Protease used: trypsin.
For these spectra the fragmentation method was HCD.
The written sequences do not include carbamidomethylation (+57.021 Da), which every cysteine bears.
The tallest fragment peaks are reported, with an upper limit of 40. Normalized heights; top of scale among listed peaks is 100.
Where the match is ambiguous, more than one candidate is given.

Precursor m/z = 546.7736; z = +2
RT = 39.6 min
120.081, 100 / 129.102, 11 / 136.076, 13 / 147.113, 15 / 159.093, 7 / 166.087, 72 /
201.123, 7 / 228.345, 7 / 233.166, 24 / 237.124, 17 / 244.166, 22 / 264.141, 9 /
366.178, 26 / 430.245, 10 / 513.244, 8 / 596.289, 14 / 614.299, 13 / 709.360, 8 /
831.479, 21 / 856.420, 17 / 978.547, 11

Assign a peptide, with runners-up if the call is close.
DIHFTLEAF (0.99)

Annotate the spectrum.
* 120.081 = imm. F
* 166.087 = y1
* 366.178 = b3
* 237.124 = y2
* 856.420 = b7
* 596.289 = b5-H2O
* 614.299 = b5
* 513.244 = b4
* 201.123 = a2

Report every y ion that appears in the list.
y1 and y2.